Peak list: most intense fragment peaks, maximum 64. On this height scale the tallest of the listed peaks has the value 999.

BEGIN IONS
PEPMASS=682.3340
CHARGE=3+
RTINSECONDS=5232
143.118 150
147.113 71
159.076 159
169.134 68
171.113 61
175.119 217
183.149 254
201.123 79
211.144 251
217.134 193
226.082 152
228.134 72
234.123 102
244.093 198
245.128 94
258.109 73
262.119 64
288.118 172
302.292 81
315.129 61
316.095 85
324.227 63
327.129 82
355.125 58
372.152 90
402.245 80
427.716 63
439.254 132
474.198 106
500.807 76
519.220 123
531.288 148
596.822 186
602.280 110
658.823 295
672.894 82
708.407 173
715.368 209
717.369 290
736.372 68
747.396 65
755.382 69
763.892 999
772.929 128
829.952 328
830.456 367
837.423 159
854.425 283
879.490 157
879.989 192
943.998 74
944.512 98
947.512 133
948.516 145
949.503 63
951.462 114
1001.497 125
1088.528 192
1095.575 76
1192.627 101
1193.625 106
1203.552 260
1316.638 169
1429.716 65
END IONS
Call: GAENFPLLDSFHWEINR
Conf.: high
Modified residues: none | Molecular formula: C94H133N25O27 | Precursor error: -0.1 ppm | Share of listed intensity explained: 60% | Protein's organism: Ectocarpus siliculosus
Annotated peaks: 175.12 y1; 402.25 y3; 531.29 y4; 717.37 y5; 854.43 y6; 427.72 y6^2; 1001.50 y7; 1088.53 y8; 1203.55 y9; 602.28 y9^2; 1316.64 y10; 658.82 y10^2; 1429.72 y11; 715.37 y11^2; 763.89 y12^2; 837.42 y13^2; 258.11 b3; 372.15 b4; 519.22 b5; 755.38 y12-17^2; 355.13 b4-17; 183.15 internal-PL-28; 211.14 internal-PL; 217.13 internal-FP-28; 226.08 internal-EN-18; 228.13 internal-IN; 234.12 internal-NF-28; 244.09 internal-EN; 245.13 internal-FP; 262.12 internal-NF; 315.13 internal-AEN; 324.23 internal-PLL; 439.25 internal-PLLD

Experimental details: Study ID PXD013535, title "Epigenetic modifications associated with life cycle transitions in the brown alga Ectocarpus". Sample: Ectocarpus siliculosus. Sample details: strain: Ec32; material: histones from isolated nuclei; extract: acid-extracted histones, SDS-PAGE gel band, protease digest. Proteins were subjected to digestion with trypsin. Spectra were recorded on Q Exactive HF-X using HCD fragmentation.